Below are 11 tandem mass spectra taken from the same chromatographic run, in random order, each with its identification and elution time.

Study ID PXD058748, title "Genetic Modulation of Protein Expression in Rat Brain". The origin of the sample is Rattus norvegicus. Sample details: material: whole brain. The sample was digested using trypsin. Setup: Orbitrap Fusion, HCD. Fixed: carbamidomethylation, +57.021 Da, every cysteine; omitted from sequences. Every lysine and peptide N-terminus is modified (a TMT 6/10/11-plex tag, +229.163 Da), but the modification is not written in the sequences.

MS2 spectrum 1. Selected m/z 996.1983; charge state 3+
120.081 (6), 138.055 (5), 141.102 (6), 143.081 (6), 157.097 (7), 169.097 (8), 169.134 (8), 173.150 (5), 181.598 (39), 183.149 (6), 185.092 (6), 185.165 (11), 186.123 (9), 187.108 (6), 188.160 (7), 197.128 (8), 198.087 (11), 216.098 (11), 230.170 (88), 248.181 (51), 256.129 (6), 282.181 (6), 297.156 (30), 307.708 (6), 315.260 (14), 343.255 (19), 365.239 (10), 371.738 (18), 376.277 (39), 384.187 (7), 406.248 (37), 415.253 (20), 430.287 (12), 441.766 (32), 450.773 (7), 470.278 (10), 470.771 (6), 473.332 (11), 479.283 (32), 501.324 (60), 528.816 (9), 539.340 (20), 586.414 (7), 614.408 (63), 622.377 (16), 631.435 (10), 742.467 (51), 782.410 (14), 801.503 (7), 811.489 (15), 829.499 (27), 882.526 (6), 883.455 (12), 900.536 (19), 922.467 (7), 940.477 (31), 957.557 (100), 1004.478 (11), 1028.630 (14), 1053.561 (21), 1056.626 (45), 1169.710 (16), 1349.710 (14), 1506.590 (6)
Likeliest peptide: ISALQSAGVIVSMSPAQLGTCM[+15.9949]YK (prob. 95%)
Peak identities:
120.081 6 unknown
138.055 5 unknown
141.102 6 int PA-CO
143.081 6 unknown
157.097 7 int GV
169.097 8 int PA
169.134 8 unknown
173.150 5 unknown
181.598 39 unknown
183.149 6 unknown
185.092 6 int SP
185.165 11 unknown
186.123 9 unknown
187.108 6 int VS
188.160 7 unknown
197.128 8 unknown
198.087 11 int QS-H2O
216.098 11 int QS
230.170 88 cleaved tag
248.181 51 unknown
256.129 6 int SPA
282.181 6 unknown
297.156 30 int PAQ
307.708 6 unknown
315.260 14 a1
343.255 19 b1
365.239 10 unknown
371.738 18 unknown
376.277 39 y1
384.187 7 int SPAQ
406.248 37 unknown
415.253 20 unknown
430.287 12 b2
441.766 32 unknown
450.773 7 unknown
470.278 10 unknown
470.771 6 unknown
473.332 11 a3
479.283 32 unknown
501.324 60 b3
528.816 9 unknown
539.340 20 y2
586.414 7 a4
614.408 63 b4
622.377 16 y3-CH4SO
631.435 10 unknown
742.467 51 b5
782.410 14 y4-CH4SO
801.503 7 a6
811.489 15 b6-H2O
829.499 27 b6
882.526 6 b7-H2O
883.455 12 y5-CH4SO
900.536 19 b7
922.467 7 unknown
940.477 31 y6-CH4SO
957.557 100 b8
1004.478 11 y6
1028.630 14 a9
1053.561 21 y7-CH4SO
1056.626 45 b9
1169.710 16 b10
1349.710 14 y10-CH4SO
1506.590 6 unknown
Elution time: 56.4 minutes

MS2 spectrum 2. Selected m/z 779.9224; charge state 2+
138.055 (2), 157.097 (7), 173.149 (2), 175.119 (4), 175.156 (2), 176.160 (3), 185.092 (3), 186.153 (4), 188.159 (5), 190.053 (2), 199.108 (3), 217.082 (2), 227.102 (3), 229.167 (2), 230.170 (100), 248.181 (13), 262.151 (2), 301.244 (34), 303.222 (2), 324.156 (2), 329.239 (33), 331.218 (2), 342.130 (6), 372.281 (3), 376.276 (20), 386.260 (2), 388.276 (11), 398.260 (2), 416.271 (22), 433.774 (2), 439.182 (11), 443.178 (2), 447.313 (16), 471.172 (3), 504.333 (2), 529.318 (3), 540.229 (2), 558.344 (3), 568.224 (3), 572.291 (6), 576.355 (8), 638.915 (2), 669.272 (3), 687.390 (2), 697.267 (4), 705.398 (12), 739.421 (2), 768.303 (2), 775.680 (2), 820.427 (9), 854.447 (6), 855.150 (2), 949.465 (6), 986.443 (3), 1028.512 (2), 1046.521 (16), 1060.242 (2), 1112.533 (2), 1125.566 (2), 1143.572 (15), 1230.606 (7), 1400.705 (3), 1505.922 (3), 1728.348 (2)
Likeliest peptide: VSPPEDEEAK (prob. 99%)
Peak identities:
138.055 2 unknown
157.097 7 int SP-CO
173.149 2 unknown
175.119 4 unknown
175.156 2 unknown
176.160 3 unknown
185.092 3 int SP
186.153 4 unknown
188.159 5 unknown
190.053 2 unknown
199.108 3 int PE-CO
217.082 2 unknown
227.102 3 int PE
229.167 2 unknown
230.170 100 cleaved tag
248.181 13 unknown
262.151 2 unknown
301.244 34 a1
303.222 2 unknown
324.156 2 int PPE
329.239 33 b1
331.218 2 unknown
342.130 6 int PED
372.281 3 unknown
376.276 20 y1
386.260 2 unknown
388.276 11 a2
398.260 2 b2-H2O
416.271 22 b2
433.774 2 unknown
439.182 11 int PPED
443.178 2 unknown
447.313 16 y2
471.172 3 int PEDE
504.333 2 unknown
529.318 3 unknown
540.229 2 unknown
558.344 3 y3-H2O
568.224 3 int PPEDE
572.291 6 y8++
576.355 8 y3
638.915 2 unknown
669.272 3 unknown
687.390 2 y4-H2O
697.267 4 int PPEDEE
705.398 12 y4
739.421 2 b5
768.303 2 unknown
775.680 2 unknown
820.427 9 y5
854.447 6 b6
855.150 2 unknown
949.465 6 y6
986.443 3 unknown
1028.512 2 y7-H2O
1046.521 16 y7
1060.242 2 unknown
1112.533 2 b8
1125.566 2 y8-H2O
1143.572 15 y8
1230.606 7 y9
1400.705 3 unknown
1505.922 3 unknown
1728.348 2 unknown
Elution time: 21.2 minutes

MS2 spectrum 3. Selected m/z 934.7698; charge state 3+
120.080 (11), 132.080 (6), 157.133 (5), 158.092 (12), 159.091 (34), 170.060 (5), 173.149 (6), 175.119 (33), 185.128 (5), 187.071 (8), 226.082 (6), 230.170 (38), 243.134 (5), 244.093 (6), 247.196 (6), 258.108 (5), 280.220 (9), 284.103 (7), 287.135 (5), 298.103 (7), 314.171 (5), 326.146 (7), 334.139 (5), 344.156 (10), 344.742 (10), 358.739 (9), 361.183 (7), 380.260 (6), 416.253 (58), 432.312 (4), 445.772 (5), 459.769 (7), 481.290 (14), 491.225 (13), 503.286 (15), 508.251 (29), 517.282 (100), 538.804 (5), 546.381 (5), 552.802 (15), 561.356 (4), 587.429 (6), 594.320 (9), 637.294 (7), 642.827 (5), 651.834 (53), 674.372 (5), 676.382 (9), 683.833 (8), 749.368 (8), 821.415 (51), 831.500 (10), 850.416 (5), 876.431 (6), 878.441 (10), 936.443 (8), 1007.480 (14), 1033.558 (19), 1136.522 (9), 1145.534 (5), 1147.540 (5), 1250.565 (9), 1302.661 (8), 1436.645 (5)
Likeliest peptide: KEDSDAM[+15.9949]DWNEADALEFGER (prob. 99%)
Peak identities:
120.080 11 immonium F
132.080 6 unknown
157.133 5 int AL-CO
158.092 12 y1-NH3
159.091 34 immonium W
170.060 5 unknown
173.149 6 unknown
175.119 33 y1
185.128 5 int AL
187.071 8 int DA
226.082 6 int NE-H2O
230.170 38 cleaved tag
243.134 5 int LE
244.093 6 int NE
247.196 6 unknown
258.108 5 int ADA
280.220 9 unknown
284.103 7 unknown
287.135 5 y2-NH3
298.103 7 unknown
314.171 5 int ALE
326.146 7 unknown
334.139 5 int EFG
344.156 10 y3-NH3
344.742 10 unknown
358.739 9 b2++
361.183 7 y3
380.260 6 unknown
416.253 58 b3++
432.312 4 unknown
445.772 5 unknown
459.769 7 b4++
481.290 14 unknown
491.225 13 y4-NH3
503.286 15 unknown
508.251 29 y4
517.282 100 b5++
538.804 5 unknown
546.381 5 unknown
552.802 15 b6++
561.356 4 unknown
587.429 6 b1
594.320 9 unknown
637.294 7 y5
642.827 5 unknown
651.834 53 unknown
674.372 5 unknown
676.382 9 unknown
683.833 8 b8++
749.368 8 unknown
821.415 51 y7
831.500 10 b3
850.416 5 unknown
876.431 6 unknown
878.441 10 unknown
936.443 8 y8
1007.480 14 y9
1033.558 19 b5
1136.522 9 y10
1145.534 5 unknown
1147.540 5 unknown
1250.565 9 y11
1302.661 8 b8-CH4SO
1436.645 5 y12
Elution time: 39.4 minutes

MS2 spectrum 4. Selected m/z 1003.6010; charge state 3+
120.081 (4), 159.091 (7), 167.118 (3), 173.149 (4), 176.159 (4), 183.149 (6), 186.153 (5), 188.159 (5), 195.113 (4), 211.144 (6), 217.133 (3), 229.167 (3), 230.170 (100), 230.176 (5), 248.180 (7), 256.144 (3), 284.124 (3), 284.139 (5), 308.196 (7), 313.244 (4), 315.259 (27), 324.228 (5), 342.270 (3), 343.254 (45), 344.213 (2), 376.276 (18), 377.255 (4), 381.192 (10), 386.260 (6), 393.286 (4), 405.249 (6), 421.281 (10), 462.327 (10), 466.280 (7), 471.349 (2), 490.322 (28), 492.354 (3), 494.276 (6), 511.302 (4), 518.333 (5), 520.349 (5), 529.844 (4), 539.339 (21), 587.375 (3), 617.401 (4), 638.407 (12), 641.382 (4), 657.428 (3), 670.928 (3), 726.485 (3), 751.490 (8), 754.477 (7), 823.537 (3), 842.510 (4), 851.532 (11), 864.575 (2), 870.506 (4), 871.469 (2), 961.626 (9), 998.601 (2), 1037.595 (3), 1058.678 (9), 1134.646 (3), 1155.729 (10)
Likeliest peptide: LFPPWIKPADTEPPPLLVYK (prob. 99%)
Peak identities:
120.081 4 immonium F
159.091 7 immonium W
167.118 3 int PP-CO
173.149 4 unknown
176.159 4 unknown
183.149 6 int PL-CO
186.153 5 unknown
188.159 5 unknown
195.113 4 int PP
211.144 6 int PL
217.133 3 unknown
229.167 3 unknown
230.170 100 cleaved tag
230.176 5 unknown
248.180 7 unknown
256.144 3 int PW-CO
284.124 3 int PAD
284.139 5 int PW
308.196 7 int PPL
313.244 4 unknown
315.259 27 a1
324.228 5 int PLL
342.270 3 unknown
343.254 45 b1
344.213 2 unknown
376.276 18 y1
377.255 4 unknown
381.192 10 int PPW
386.260 6 unknown
393.286 4 unknown
405.249 6 int PPPL
421.281 10 int PPLL
462.327 10 a2
466.280 7 unknown
471.349 2 int IK
490.322 28 b2
492.354 3 unknown
494.276 6 int PPWI
511.302 4 unknown
518.333 5 int PPPLL
520.349 5 int PPLLV
529.844 4 y7++
539.339 21 y2
587.375 3 b3
617.401 4 int PPPLLV
638.407 12 y3
641.382 4 int KPAD
657.428 3 int WIK
670.928 3 b7++
726.485 3 unknown
751.490 8 y4
754.477 7 int PWIK
823.537 3 unknown
842.510 4 a5
851.532 11 int PPWIK
864.575 2 y5
870.506 4 b5
871.469 2 unknown
961.626 9 y6
998.601 2 unknown
1037.595 3 unknown
1058.678 9 y7
1134.646 3 unknown
1155.729 10 y8
Elution time: 62.6 minutes

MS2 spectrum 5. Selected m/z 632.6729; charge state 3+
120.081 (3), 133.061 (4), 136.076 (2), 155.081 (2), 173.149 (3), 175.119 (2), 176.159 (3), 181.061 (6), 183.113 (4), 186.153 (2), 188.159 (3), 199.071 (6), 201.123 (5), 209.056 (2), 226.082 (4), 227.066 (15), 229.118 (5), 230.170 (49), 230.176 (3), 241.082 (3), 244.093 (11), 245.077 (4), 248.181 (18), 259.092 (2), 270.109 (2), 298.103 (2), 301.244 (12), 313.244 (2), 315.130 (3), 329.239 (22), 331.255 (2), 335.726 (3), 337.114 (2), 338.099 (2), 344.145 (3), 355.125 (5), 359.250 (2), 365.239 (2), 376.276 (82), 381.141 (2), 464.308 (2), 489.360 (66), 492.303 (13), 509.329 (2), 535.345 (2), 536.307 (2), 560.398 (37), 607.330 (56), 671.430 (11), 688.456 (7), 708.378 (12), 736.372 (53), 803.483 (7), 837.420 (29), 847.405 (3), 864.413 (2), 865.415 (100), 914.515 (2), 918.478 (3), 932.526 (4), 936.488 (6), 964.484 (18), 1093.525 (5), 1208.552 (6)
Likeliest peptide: VYDEEVEDQALK (prob. 99%)
Peak identities:
120.081 3 unknown
133.061 4 unknown
136.076 2 immonium Y
155.081 2 unknown
173.149 3 unknown
175.119 2 unknown
176.159 3 unknown
181.061 6 unknown
183.113 4 unknown
186.153 2 unknown
188.159 3 unknown
199.071 6 unknown
201.123 5 int EV-CO
209.056 2 unknown
226.082 4 unknown
227.066 15 int DE-H2O
229.118 5 int EV
230.170 49 cleaved tag
230.176 3 unknown
241.082 3 int EE-H2O
244.093 11 int DQ
245.077 4 int DE
248.181 18 unknown
259.092 2 int EE
270.109 2 unknown
298.103 2 unknown
301.244 12 a1
313.244 2 unknown
315.130 3 int DQA
329.239 22 b1
331.255 2 unknown
335.726 3 unknown
337.114 2 unknown
338.099 2 unknown
344.145 3 int VED
355.125 5 unknown
359.250 2 y1-NH3
365.239 2 unknown
376.276 82 y1
381.141 2 unknown
464.308 2 a2
489.360 66 y2
492.303 13 b2
509.329 2 unknown
535.345 2 unknown
536.307 2 unknown
560.398 37 y3
607.330 56 b3
671.430 11 y4-NH3
688.456 7 y4
708.378 12 a4
736.372 53 b4
803.483 7 y5
837.420 29 a5
847.405 3 b5-H2O
864.413 2 unknown
865.415 100 b5
914.515 2 y6-H2O
918.478 3 unknown
932.526 4 y6
936.488 6 a6
964.484 18 b6
1093.525 5 b7
1208.552 6 b8
Elution time: 35.5 minutes

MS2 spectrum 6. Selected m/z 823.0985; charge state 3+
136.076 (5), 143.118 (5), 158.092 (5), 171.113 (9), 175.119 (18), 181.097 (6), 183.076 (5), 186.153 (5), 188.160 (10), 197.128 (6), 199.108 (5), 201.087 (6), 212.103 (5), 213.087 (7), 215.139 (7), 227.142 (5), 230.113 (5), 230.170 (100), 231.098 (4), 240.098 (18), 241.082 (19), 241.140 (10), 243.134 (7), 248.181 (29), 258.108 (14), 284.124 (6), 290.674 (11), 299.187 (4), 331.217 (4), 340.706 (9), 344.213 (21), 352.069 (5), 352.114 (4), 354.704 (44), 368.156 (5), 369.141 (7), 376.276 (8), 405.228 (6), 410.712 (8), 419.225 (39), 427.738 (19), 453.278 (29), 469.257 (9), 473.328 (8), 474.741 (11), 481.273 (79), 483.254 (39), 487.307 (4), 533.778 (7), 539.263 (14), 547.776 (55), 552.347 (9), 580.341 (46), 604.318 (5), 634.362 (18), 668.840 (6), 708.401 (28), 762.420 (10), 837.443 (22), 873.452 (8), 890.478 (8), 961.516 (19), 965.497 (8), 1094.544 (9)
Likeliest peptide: NHVQEQELEAVAQQKEE (prob. 99%)
Peak identities:
136.076 5 unknown
143.118 5 int AV-CO
158.092 5 unknown
171.113 9 int AV
175.119 18 unknown
181.097 6 unknown
183.076 5 int EA-H2O
186.153 5 unknown
188.160 10 unknown
197.128 6 unknown
199.108 5 unknown
201.087 6 int EA
212.103 5 unknown
213.087 7 unknown
215.139 7 int EL-CO
227.142 5 unknown
230.113 5 int QE-CO
230.170 100 cleaved tag
231.098 4 unknown
240.098 18 int QE-H2O
241.082 19 unknown
241.140 10 b2++
243.134 7 int EL
248.181 29 unknown
258.108 14 int QE
284.124 6 unknown
290.674 11 b3++
299.187 4 unknown
331.217 4 unknown
340.706 9 unknown
344.213 21 b1
352.069 5 unknown
352.114 4 unknown
354.704 44 b4++
368.156 5 unknown
369.141 7 unknown
376.276 8 unknown
405.228 6 unknown
410.712 8 b5-NH3++
419.225 39 b5++
427.738 19 unknown
453.278 29 a2
469.257 9 unknown
473.328 8 unknown
474.741 11 b6-NH3++
481.273 79 b2
483.254 39 b6++
487.307 4 int KE
533.778 7 unknown
539.263 14 b7-NH3++
547.776 55 b7++
552.347 9 a3
580.341 46 b3
604.318 5 b8++
634.362 18 y3
668.840 6 b9++
708.401 28 b4
762.420 10 y4
837.443 22 b5
873.452 8 y5-NH3
890.478 8 y5
961.516 19 y6
965.497 8 b6
1094.544 9 b7
Elution time: 30.2 minutes

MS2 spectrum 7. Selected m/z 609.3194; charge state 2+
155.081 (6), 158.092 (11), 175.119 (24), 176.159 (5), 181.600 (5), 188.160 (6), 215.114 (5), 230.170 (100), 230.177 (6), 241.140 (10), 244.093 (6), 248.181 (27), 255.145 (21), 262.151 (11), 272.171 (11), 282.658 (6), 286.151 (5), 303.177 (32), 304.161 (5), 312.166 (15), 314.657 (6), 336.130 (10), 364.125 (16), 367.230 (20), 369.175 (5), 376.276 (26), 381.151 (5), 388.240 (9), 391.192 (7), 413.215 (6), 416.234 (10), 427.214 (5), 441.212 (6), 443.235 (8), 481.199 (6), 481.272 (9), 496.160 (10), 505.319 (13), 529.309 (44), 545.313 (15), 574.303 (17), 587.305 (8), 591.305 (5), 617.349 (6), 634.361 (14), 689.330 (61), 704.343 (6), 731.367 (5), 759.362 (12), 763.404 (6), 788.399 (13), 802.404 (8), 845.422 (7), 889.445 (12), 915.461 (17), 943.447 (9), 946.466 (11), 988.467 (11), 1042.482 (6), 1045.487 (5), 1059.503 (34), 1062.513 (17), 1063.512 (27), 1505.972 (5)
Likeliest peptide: GEASDVTGPR (prob. 99%)
Peak identities:
155.081 6 unknown
158.092 11 y1-NH3
175.119 24 y1
176.159 5 unknown
181.600 5 unknown
188.160 6 unknown
215.114 5 unknown
230.170 100 cleaved tag
230.177 6 unknown
241.140 10 unknown
244.093 6 unknown
248.181 27 unknown
255.145 21 y2-NH3
262.151 11 unknown
272.171 11 y2
282.658 6 unknown
286.151 5 unknown
303.177 32 unknown
304.161 5 unknown
312.166 15 y3-NH3
314.657 6 unknown
336.130 10 unknown
364.125 16 unknown
367.230 20 unknown
369.175 5 unknown
376.276 26 unknown
381.151 5 unknown
388.240 9 a2
391.192 7 unknown
413.215 6 y4-NH3
416.234 10 b2
427.214 5 unknown
441.212 6 unknown
443.235 8 unknown
481.199 6 unknown
481.272 9 unknown
496.160 10 unknown
505.319 13 unknown
529.309 44 y5
545.313 15 unknown
574.303 17 b4
587.305 8 unknown
591.305 5 unknown
617.349 6 unknown
634.361 14 unknown
689.330 61 b5
704.343 6 unknown
731.367 5 y7
759.362 12 unknown
763.404 6 unknown
788.399 13 b6
802.404 8 y8
845.422 7 unknown
889.445 12 b7
915.461 17 unknown
943.447 9 unknown
946.466 11 b8
988.467 11 unknown
1042.482 6 unknown
1045.487 5 unknown
1059.503 34 unknown
1062.513 17 unknown
1063.512 27 unknown
1505.972 5 unknown
Elution time: 12.9 minutes

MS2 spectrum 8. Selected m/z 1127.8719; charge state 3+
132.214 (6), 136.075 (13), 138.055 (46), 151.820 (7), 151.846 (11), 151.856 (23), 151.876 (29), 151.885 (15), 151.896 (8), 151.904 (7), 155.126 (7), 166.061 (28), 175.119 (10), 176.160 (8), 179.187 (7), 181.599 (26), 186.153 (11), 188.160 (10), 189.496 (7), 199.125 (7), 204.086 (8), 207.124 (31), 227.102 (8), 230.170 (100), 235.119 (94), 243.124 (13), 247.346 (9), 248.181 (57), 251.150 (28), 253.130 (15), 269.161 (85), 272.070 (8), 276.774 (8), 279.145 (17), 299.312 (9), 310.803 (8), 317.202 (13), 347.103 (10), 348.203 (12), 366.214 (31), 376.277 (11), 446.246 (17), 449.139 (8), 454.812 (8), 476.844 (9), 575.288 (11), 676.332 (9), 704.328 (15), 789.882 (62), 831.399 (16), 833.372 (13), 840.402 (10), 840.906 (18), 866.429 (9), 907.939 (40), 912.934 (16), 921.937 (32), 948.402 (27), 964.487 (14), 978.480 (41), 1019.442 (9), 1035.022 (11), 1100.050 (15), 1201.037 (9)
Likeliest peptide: SEEEEDASKDTYIIECEGVGMANPHL (prob. 99%)
Peak identities:
132.214 6 unknown
136.075 13 immonium Y
138.055 46 unknown
151.820 7 unknown
151.846 11 unknown
151.856 23 unknown
151.876 29 unknown
151.885 15 unknown
151.896 8 unknown
151.904 7 unknown
155.126 7 unknown
166.061 28 unknown
175.119 10 unknown
176.160 8 unknown
179.187 7 unknown
181.599 26 unknown
186.153 11 unknown
188.160 10 unknown
189.496 7 unknown
199.125 7 unknown
204.086 8 unknown
207.124 31 unknown
227.102 8 unknown
230.170 100 cleaved tag
235.119 94 unknown
243.124 13 unknown
247.346 9 unknown
248.181 57 unknown
251.150 28 y2-H2O
253.130 15 unknown
269.161 85 y2
272.070 8 unknown
276.774 8 unknown
279.145 17 unknown
299.312 9 unknown
310.803 8 unknown
317.202 13 b1
347.103 10 int CEG
348.203 12 y3-H2O
366.214 31 y3
376.277 11 unknown
446.246 17 b2
449.139 8 unknown
454.812 8 unknown
476.844 9 unknown
575.288 11 b3
676.332 9 a4
704.328 15 b4
789.882 62 b10++
831.399 16 b11-H2O++
833.372 13 b5
840.402 10 b11++
840.906 18 b11++ M+1
866.429 9 unknown
907.939 40 unknown
912.934 16 b12-H2O++
921.937 32 b12++
948.402 27 b6
964.487 14 unknown
978.480 41 b13++
1019.442 9 b7
1035.022 11 b14++
1100.050 15 unknown
1201.037 9 unknown
Elution time: 47.1 minutes

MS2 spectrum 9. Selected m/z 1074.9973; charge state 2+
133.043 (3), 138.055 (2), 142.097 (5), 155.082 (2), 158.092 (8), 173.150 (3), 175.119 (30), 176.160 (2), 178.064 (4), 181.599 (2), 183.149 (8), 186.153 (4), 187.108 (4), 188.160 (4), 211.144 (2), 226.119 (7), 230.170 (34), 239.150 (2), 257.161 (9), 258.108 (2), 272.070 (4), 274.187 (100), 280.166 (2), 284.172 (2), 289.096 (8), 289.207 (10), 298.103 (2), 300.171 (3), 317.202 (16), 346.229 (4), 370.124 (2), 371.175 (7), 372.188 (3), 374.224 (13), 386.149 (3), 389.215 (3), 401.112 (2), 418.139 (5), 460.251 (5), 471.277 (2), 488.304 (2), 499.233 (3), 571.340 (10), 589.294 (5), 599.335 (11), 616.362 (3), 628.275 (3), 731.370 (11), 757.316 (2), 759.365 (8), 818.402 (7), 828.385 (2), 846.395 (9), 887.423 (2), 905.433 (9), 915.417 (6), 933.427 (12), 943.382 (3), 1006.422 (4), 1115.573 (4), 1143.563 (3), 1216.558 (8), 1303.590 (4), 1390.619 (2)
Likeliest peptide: SGPQCSSPICQEEADVR (prob. 99%)
Peak identities:
133.043 3 immonium C(cam)
138.055 2 unknown
142.097 5 unknown
155.082 2 int GP
158.092 8 y1-NH3
173.150 3 unknown
175.119 30 y1
176.160 2 unknown
178.064 4 unknown
181.599 2 unknown
183.149 8 int PI-CO
186.153 4 unknown
187.108 4 unknown
188.160 4 unknown
211.144 2 int PI
226.119 7 int PQ
230.170 34 cleaved tag
239.150 2 unknown
257.161 9 y2-NH3
258.108 2 int QE
272.070 4 unknown
274.187 100 y2
280.166 2 unknown
284.172 2 unknown
289.096 8 int QC
289.207 10 a1
298.103 2 unknown
300.171 3 unknown
317.202 16 b1
346.229 4 a2
370.124 2 unknown
371.175 7 int PIC
372.188 3 y3-NH3
374.224 13 b2
386.149 3 int PQC
389.215 3 y3
401.112 2 unknown
418.139 5 int CQE
460.251 5 y4
471.277 2 b3
488.304 2 unknown
499.233 3 int PICQ
571.340 10 a4
589.294 5 y5
599.335 11 b4
616.362 3 unknown
628.275 3 int PICQE
731.370 11 a5
757.316 2 int PICQEE
759.365 8 b5
818.402 7 a6
828.385 2 b6-H2O
846.395 9 b6
887.423 2 unknown
905.433 9 a7
915.417 6 b7-H2O
933.427 12 b7
943.382 3 unknown
1006.422 4 y8
1115.573 4 a9
1143.563 3 b9
1216.558 8 y10
1303.590 4 b10
1390.619 2 y12
Elution time: 24.9 minutes

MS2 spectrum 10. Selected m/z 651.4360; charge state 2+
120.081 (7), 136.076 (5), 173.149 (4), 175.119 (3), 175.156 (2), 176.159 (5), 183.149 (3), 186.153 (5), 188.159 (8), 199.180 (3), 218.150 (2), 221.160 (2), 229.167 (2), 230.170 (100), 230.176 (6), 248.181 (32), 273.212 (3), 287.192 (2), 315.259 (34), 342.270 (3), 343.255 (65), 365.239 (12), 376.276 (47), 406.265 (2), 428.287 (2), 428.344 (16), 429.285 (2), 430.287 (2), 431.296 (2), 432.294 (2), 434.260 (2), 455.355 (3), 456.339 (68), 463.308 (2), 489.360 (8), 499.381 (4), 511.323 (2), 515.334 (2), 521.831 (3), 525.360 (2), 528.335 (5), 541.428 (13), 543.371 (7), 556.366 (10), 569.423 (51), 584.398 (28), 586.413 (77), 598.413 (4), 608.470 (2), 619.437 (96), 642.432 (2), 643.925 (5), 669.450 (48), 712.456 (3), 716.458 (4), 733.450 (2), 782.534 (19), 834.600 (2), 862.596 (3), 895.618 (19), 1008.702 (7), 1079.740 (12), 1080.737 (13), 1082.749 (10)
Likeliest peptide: LLLM[+15.9949]PLK (prob. 99%)
Peak identities:
120.081 7 unknown
136.076 5 unknown
173.149 4 unknown
175.119 3 unknown
175.156 2 unknown
176.159 5 unknown
183.149 3 unknown
186.153 5 unknown
188.159 8 unknown
199.180 3 unknown
218.150 2 unknown
221.160 2 unknown
229.167 2 unknown
230.170 100 cleaved tag
230.176 6 unknown
248.181 32 unknown
273.212 3 unknown
287.192 2 unknown
315.259 34 a1
342.270 3 unknown
343.255 65 b1
365.239 12 unknown
376.276 47 y1
406.265 2 unknown
428.287 2 unknown
428.344 16 a2
429.285 2 unknown
430.287 2 unknown
431.296 2 unknown
432.294 2 unknown
434.260 2 unknown
455.355 3 unknown
456.339 68 b2
463.308 2 unknown
489.360 8 y2
499.381 4 unknown
511.323 2 unknown
515.334 2 unknown
521.831 3 unknown
525.360 2 unknown
528.335 5 unknown
541.428 13 a3
543.371 7 unknown
556.366 10 unknown
569.423 51 b3
584.398 28 unknown
586.413 77 y3
598.413 4 unknown
608.470 2 unknown
619.437 96 parent-CH4SO++
642.432 2 parent-H2O++
643.925 5 unknown
669.450 48 y4-CH4SO
712.456 3 unknown
716.458 4 b4
733.450 2 y4
782.534 19 y5-CH4SO
834.600 2 unknown
862.596 3 b6-CH4SO
895.618 19 y6-CH4SO
1008.702 7 unknown
1079.740 12 unknown
1080.737 13 unknown
1082.749 10 unknown
Elution time: 44.0 minutes

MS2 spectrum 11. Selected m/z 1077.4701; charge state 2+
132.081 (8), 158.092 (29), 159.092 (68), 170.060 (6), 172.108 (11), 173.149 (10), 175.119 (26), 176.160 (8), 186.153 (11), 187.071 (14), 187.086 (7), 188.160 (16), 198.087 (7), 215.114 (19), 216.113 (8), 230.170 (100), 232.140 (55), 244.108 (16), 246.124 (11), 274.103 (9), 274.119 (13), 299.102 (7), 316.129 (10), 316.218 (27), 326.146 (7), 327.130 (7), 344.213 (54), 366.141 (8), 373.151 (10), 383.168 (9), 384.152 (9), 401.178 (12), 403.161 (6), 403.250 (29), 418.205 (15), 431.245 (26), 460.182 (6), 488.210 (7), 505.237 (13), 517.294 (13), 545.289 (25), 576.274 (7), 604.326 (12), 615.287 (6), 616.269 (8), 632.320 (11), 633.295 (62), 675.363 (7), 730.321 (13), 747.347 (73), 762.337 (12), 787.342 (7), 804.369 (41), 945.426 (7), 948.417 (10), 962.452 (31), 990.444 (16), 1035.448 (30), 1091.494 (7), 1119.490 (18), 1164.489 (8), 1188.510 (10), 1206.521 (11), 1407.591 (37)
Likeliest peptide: NSNSDGWESWEGASGEGR (prob. 99%)
Peak identities:
132.081 8 unknown
158.092 29 y1-NH3
159.092 68 immonium W
170.060 6 unknown
172.108 11 unknown
173.149 10 unknown
175.119 26 y1
176.160 8 unknown
186.153 11 unknown
187.071 14 int EG
187.086 7 unknown
188.160 16 unknown
198.087 7 unknown
215.114 19 y2-NH3
216.113 8 int GW-CO
230.170 100 cleaved tag
232.140 55 y2
244.108 16 int GW
246.124 11 int SW-CO
274.103 9 int SGE
274.119 13 int SW
299.102 7 unknown
316.129 10 int WE
316.218 27 a1
326.146 7 unknown
327.130 7 unknown
344.213 54 b1
366.141 8 unknown
373.151 10 int GWE
383.168 9 unknown
384.152 9 unknown
401.178 12 y4-NH3
403.161 6 int WES
403.250 29 a2
418.205 15 y4
431.245 26 b2
460.182 6 int GWES
488.210 7 y5-NH3
505.237 13 y5
517.294 13 a3
545.289 25 b3
576.274 7 y6
604.326 12 a4
615.287 6 b4-NH3
616.269 8 y7-NH3
632.320 11 b4
633.295 62 y7
675.363 7 unknown
730.321 13 b5-NH3
747.347 73 b5
762.337 12 y8
787.342 7 b6-NH3
804.369 41 b6
945.426 7 unknown
948.417 10 y9
962.452 31 a7
990.444 16 b7
1035.448 30 y10
1091.494 7 a8
1119.490 18 b8
1164.489 8 y11
1188.510 10 b9-H2O
1206.521 11 b9
1407.591 37 y13
Elution time: 32.7 minutes